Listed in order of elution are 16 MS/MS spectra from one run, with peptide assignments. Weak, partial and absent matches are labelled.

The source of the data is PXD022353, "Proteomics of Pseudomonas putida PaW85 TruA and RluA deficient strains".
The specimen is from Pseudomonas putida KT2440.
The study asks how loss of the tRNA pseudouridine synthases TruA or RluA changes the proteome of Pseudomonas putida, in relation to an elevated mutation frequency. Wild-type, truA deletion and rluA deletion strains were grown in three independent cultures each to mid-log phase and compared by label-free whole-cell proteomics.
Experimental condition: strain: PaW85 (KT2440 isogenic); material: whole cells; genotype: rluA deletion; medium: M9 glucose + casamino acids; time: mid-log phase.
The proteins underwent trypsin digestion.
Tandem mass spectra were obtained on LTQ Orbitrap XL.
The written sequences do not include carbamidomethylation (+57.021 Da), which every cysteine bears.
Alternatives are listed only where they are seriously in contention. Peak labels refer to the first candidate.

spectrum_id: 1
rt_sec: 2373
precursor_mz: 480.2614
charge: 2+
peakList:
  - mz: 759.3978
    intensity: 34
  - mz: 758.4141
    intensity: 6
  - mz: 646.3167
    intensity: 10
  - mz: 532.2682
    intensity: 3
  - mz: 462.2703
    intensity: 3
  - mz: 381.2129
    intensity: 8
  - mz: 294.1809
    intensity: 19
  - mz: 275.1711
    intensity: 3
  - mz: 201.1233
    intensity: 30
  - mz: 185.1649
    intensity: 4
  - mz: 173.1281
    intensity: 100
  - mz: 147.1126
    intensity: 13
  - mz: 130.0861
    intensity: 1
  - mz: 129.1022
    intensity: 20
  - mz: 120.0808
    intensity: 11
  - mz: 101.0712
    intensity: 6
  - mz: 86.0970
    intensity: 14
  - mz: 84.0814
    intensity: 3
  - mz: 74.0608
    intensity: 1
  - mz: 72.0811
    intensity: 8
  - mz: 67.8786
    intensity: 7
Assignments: 147.11 (y1), 275.17 (y3), 532.27 (y5), 646.32 (y6), 759.40 (y7), 201.12 (b2), 129.10 (y1-18), 130.09 (y1-17), 74.06 (a1), 173.13 (a2), 72.08 (immonium V), 84.08 (immonium K-17), 86.10 (immonium L/I), 101.07 (immonium Q)
Best match: TVLNQ(+0.98)QAGK, probability 50% / TVLNQQ(+0.98)AGK, probability 45% / TVLN(+0.98)QQAGK, probability 5%

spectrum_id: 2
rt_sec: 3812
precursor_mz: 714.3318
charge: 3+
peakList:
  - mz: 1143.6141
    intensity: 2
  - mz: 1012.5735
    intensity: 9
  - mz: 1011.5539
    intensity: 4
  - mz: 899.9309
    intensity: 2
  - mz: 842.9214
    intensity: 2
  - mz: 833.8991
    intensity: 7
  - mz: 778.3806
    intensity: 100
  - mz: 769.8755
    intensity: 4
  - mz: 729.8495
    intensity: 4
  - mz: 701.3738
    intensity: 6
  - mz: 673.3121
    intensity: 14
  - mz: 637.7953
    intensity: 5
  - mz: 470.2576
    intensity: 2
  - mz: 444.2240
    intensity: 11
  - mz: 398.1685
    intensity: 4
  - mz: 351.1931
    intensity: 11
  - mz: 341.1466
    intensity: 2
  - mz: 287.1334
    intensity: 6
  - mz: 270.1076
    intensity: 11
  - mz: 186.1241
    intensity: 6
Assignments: 701.37 (y6), 351.19 (y6(2+)), 444.22 (y8(2+)), 637.80 (y12(2+)), 673.31 (y13(2+)), 729.85 (y14(2+)), 778.38 (y15(2+)), 899.93 (y17(2+)), 769.88 (y15-17(2+)), 833.90 (y16-17(2+)), 270.11 (int GPD), 341.15 (int PDQ), 398.17 (int GPDQ)
Best match: GMGPDQPIASNADAN(+0.98)GRAQNR, probability 90%

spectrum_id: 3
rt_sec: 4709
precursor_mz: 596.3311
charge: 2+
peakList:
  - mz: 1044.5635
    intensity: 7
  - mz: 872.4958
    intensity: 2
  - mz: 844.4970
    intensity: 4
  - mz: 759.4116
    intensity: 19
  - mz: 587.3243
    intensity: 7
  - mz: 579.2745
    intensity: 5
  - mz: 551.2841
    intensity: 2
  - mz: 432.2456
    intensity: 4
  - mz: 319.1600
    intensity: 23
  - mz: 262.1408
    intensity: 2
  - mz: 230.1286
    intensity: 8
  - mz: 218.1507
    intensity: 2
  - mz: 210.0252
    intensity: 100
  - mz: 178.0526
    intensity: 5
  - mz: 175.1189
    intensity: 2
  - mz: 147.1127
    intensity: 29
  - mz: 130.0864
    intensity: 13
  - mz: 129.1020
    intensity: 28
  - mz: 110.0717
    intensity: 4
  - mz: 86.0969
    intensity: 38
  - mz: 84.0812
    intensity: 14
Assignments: 147.11 (y1), 262.14 (y2), 319.16 (y3), 432.25 (y4), 759.41 (b6), 872.50 (b7), 1044.56 (b9), 129.10 (y1-18), 130.09 (y1-17), 587.32 (p-17(2+)), 84.08 (immonium K-17), 86.10 (immonium L/I)
Best match: RQYPTLIGDK selected as M+1, probability 75% / FEVRQVLGDK selected as M+1, probability 10%

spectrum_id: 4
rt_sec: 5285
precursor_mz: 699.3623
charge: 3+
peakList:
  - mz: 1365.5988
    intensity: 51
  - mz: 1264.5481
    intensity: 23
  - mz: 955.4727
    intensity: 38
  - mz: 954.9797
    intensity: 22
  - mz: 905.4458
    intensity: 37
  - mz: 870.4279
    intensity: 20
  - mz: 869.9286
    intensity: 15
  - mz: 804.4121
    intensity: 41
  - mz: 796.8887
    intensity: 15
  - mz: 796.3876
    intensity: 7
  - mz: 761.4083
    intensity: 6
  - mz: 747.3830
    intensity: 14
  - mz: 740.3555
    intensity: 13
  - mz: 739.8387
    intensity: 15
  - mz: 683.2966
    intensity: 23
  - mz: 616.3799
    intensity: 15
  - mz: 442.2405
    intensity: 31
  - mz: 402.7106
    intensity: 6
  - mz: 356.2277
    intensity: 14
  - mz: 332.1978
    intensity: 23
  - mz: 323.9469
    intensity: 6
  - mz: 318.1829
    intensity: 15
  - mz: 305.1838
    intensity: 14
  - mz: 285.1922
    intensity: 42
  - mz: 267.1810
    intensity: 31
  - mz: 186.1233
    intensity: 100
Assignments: 305.18 (y3), 442.24 (y4), 747.38 (y7), 804.41 (y8), 402.71 (y8(2+)), 1264.55 (y12), 1365.60 (y13), 683.30 (y13(2+)), 739.84 (y14(2+)), 796.39 (y15(2+)), 869.93 (y16(2+)), 905.45 (y17(2+)), 954.98 (y18(2+)), 186.12 (b2), 285.19 (b3), 356.23 (b4), 616.38 (b6), 267.18 (b3-18), 318.18 (int VAF), 332.20 (int AFL), 796.89 (y15(2+) 13C), 870.43 (y16(2+) 13C)
Best match: GKVAFLITSDEEGPAHHGTK selected as M+2, probability 99%

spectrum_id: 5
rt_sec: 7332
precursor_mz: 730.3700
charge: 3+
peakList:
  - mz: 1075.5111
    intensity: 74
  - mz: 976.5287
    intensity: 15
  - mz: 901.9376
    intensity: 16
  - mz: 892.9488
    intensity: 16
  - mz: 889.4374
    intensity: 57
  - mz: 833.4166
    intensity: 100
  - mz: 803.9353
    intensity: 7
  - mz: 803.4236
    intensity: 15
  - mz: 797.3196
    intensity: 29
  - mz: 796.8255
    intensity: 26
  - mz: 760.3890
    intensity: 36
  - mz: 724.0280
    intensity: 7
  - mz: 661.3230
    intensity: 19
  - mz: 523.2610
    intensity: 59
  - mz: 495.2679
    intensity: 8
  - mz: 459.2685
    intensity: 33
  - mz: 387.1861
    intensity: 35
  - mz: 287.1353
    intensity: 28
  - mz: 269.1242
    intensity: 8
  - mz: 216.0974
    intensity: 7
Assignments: 459.27 (y4), 661.32 (y6), 760.39 (y7), 889.44 (y8), 1075.51 (y9), 833.42 (y15(2+)), 901.94 (y16(2+)), 216.10 (b3), 287.14 (b4), 523.26 (b6), 976.53 (b11), 892.95 (y16-18(2+)), 269.12 (b4-18), 495.27 (a6), 724.03 (p-18(3+))
Best match: GGTAVHPALATHWEVSDNGLR selected as M+1, probability 99%

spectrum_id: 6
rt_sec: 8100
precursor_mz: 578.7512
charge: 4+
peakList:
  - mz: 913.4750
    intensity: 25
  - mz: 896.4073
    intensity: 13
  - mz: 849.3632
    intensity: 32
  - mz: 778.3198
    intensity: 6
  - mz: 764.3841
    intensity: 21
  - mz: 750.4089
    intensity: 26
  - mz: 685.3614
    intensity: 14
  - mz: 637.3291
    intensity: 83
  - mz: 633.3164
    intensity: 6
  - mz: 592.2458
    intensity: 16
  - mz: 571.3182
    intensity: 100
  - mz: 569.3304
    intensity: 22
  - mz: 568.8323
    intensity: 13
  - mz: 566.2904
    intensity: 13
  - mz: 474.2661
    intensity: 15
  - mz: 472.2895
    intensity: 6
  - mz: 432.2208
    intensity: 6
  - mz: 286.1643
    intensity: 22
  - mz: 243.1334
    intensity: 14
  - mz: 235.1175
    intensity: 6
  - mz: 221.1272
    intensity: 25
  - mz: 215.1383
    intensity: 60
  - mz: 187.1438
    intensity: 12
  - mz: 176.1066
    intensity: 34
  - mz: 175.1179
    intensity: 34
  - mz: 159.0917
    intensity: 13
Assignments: 175.12 (y1), 432.22 (y3), 592.25 (y4), 778.32 (y5), 849.36 (y6), 159.09 (immonium W)
Best match: AMEHAAEEEVDHLAWCEQR selected as M+1, probability 90%

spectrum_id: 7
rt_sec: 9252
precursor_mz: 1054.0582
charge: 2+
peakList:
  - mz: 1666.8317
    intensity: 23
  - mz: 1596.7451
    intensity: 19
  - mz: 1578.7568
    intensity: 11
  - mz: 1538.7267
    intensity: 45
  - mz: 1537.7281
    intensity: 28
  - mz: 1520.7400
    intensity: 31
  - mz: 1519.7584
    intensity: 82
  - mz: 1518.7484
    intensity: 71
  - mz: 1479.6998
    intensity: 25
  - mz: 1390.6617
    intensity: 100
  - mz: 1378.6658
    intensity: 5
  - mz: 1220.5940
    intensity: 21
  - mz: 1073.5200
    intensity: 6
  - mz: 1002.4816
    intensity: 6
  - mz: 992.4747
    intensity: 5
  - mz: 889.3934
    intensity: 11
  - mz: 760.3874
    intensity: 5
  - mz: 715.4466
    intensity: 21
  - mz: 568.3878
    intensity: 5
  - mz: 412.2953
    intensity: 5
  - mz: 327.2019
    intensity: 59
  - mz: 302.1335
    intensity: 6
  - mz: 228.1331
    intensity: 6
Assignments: 992.47 (y9), 1390.66 (y13), 1537.73 (y14), 568.39 (b5), 715.45 (b6), 302.13 (int SVD), 327.20 (int VLN), 1538.73 (y14 13C)
Best match: KVLNIFPSVDTPTCATSVR selected as M+2, probability 60%

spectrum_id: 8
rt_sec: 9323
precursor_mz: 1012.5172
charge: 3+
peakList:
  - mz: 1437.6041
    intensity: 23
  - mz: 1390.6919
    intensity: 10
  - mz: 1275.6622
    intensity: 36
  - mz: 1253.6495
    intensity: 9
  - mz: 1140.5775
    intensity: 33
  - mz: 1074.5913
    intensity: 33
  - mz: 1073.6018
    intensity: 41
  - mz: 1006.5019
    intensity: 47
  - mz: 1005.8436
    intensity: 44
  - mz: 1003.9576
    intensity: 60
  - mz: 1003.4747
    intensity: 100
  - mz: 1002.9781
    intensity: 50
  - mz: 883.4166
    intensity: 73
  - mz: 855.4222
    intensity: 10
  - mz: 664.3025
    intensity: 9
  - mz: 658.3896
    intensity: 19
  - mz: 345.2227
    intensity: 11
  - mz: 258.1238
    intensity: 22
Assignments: 664.30 (y7), 855.42 (b8), 1140.58 (b10), 1253.65 (b11), 1005.84 (p-17(3+))
Best match: RGLVEQGDWVILTKGDSYHTIGGTNGMK selected as M+3, probability 60%

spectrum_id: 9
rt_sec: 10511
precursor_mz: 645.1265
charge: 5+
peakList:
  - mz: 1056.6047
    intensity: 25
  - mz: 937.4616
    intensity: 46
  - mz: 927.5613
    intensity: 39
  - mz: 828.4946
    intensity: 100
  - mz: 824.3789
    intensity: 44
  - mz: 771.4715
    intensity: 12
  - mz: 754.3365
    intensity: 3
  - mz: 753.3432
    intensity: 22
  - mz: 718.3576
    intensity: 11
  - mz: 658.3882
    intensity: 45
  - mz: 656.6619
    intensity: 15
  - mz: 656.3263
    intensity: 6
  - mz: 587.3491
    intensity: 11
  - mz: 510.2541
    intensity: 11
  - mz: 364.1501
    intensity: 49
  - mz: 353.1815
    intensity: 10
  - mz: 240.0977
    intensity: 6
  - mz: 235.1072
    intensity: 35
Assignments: 510.25 (y4), 753.34 (y6), 824.38 (y7), 937.46 (y8), 718.36 (y12(2+)), 240.10 (b2-17), 353.18 (b3-17), 364.15 (int TFD)
Best match: QQIITADHDQHKEQIAQWLLANETFDK selected as M+1, probability 55%

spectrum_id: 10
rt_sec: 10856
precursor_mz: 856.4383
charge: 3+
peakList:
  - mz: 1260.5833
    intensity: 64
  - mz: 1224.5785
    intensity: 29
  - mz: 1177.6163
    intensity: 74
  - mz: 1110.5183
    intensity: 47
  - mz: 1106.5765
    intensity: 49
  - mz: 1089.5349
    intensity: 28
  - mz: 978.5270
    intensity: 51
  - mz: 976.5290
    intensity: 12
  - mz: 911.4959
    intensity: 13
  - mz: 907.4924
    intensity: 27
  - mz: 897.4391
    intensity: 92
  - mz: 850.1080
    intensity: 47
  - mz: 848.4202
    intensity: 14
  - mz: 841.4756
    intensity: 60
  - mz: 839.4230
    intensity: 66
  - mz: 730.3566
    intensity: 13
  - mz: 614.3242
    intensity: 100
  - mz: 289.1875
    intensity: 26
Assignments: 289.19 (y3), 907.49 (y8), 978.53 (y9), 1106.58 (y10), 1177.62 (y11), 614.32 (b6), 897.44 (b9), 1260.58 (b12), 730.36 (b14(2+)), 1089.53 (b20(2+)), 850.11 (p-17(3+))
Best match: RASGELPADFSEKAQAYINEVAAK selected as M+2, probability 90%

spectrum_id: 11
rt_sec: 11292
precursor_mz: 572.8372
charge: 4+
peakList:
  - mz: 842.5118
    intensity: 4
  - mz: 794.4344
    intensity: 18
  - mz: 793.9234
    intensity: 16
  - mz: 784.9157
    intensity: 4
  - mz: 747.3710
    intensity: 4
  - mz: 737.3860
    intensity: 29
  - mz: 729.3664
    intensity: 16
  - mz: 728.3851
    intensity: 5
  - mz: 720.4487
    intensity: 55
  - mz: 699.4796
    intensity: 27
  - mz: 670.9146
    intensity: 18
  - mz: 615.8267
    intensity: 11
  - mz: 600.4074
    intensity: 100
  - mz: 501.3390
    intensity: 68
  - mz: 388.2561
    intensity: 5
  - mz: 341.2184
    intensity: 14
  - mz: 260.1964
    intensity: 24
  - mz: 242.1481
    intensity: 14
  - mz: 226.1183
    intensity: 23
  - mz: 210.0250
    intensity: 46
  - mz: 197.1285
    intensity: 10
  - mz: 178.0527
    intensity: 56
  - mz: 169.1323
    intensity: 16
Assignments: 260.20 (y2), 388.26 (y3), 501.34 (y4), 600.41 (y5), 699.48 (y6), 670.91 (y12(2+)), 720.45 (y13(2+)), 747.37 (b7), 737.39 (b14(2+)), 793.92 (b15(2+)), 226.12 (b2-18), 728.39 (b14-18(2+)), 784.92 (b15-18(2+)), 169.13 (int PV-28), 197.13 (int PV), 242.15 (int LQ), 341.22 (int VLQ)
Best match: DKPVYGSVVLRDGSLVVLQLK selected as M+3, probability 90%

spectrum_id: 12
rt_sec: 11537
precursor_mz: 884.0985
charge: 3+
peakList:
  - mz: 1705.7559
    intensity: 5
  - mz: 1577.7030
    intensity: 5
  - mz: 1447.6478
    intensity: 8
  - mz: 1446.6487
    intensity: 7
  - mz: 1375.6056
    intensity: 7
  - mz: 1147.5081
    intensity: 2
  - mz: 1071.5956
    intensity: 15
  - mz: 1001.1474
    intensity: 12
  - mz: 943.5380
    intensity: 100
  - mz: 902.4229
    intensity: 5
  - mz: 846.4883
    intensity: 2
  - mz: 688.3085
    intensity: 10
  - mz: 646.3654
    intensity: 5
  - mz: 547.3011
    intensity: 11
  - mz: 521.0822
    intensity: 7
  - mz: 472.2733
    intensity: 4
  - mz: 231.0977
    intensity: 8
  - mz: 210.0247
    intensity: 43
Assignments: 547.30 (y4), 646.37 (y5), 846.49 (y7), 943.54 (y8), 472.27 (y8(2+)), 1071.60 (y9), 231.10 (b2), 902.42 (b8), 1147.51 (b10), 1375.61 (b12), 688.31 (b12(2+)), 1446.65 (b13), 1577.70 (b14), 1705.76 (b15), 1447.65 (b13 13C)
Best match: TEAESRVEMNLDAMQPSLVLMQR selected as M+2, probability 90%

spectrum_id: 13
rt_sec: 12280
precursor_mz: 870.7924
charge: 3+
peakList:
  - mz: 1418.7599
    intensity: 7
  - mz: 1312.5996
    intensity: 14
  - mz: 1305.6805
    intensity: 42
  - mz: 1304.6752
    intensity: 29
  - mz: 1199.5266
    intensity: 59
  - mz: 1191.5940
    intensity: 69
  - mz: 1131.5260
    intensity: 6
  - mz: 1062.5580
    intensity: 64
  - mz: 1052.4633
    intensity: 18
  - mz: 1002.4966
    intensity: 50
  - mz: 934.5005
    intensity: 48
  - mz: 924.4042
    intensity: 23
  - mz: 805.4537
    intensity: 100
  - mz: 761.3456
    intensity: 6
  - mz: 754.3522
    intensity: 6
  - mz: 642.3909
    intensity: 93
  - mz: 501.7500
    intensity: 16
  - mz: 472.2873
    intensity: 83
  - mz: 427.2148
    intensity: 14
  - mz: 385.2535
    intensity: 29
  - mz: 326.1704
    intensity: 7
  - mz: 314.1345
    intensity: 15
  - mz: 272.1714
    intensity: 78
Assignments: 272.17 (y2), 385.25 (y3), 472.29 (y4), 642.39 (y6), 805.45 (y7), 934.50 (y8), 1062.56 (y9), 1191.59 (y10), 1304.68 (y11), 1305.68 (b13), 1418.76 (b14)
Best match: VNSQSGKGGITYLLEQEYGISLPR selected as M+1, probability 90%

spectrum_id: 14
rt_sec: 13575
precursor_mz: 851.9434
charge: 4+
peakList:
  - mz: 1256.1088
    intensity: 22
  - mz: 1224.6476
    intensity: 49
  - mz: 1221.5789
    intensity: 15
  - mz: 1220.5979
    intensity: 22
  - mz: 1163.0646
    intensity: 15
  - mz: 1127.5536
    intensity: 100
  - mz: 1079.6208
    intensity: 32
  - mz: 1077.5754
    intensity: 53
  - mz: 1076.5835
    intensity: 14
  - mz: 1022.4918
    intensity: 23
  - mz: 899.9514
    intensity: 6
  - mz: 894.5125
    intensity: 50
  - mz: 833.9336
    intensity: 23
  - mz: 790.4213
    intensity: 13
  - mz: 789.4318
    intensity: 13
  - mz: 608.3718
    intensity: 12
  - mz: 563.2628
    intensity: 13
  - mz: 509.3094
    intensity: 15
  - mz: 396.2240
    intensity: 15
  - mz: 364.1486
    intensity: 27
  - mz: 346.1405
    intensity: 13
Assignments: 894.51 (y8), 833.93 (y16(2+)), 1022.49 (y19(2+)), 1127.55 (y21(2+)), 1163.06 (y22(2+)), 1220.60 (y23(2+)), 1256.11 (y24(2+)), 1079.62 (b12), 396.22 (b5-18), 509.31 (b6-18), 608.37 (b7-18)
Best match: AGTIALVGPLADAPIDMMGSWAADGKPVHSVTVR selected as M+1, probability 60%

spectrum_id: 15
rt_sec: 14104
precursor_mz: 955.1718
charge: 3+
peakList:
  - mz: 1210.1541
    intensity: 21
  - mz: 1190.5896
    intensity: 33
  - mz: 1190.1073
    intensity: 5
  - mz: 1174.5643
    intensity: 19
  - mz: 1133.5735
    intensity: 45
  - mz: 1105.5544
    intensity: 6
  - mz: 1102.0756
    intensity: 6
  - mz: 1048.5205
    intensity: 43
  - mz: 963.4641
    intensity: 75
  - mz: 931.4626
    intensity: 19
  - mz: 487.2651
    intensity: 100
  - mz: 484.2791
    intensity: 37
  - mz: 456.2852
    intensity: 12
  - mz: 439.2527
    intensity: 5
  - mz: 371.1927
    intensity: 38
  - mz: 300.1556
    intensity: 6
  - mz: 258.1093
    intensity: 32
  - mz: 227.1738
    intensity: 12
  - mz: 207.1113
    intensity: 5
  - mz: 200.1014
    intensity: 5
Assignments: 487.27 (y4), 1174.56 (y11), 963.46 (y17(2+)), 1048.52 (y19(2+)), 1133.57 (y21(2+)), 1190.11 (y22(2+)), 258.11 (b3), 371.19 (b4), 484.28 (b5), 931.46 (y17-64(2+)), 456.29 (a5), 227.17 (int LL), 300.16 (int GEL)
Best match: AGELLLGLGIPLEQHFGPM(+15.99)SEVAPGWK selected as M+1, probability 80% / AGELLLGLGIPLEQHFGPMSEVSPGWK selected as M+1, probability 5%

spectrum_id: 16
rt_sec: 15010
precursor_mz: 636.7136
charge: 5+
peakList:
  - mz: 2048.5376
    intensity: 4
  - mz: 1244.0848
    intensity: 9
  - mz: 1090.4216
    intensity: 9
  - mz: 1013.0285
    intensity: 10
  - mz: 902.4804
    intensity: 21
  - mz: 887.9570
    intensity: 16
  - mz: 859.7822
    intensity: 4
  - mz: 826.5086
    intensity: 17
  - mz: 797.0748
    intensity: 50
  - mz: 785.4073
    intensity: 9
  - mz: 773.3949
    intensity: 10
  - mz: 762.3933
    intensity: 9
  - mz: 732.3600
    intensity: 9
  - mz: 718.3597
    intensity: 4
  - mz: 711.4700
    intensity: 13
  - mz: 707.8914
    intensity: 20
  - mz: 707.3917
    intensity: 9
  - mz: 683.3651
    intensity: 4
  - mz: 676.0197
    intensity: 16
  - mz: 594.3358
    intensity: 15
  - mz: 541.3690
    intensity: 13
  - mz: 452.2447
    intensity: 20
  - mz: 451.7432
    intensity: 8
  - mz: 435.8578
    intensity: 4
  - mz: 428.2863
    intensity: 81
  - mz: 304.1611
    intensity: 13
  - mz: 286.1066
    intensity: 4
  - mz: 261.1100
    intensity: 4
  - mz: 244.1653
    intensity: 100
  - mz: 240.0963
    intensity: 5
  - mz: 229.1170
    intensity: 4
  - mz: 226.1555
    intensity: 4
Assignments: 244.17 (y2), 887.96 (y15(2+)), 1013.03 (y17(2+)), 226.16 (y2-18)
Best match: SMGSGANWLYSHLTLFMALHYQFAAHPK selected as M+1, probability 60%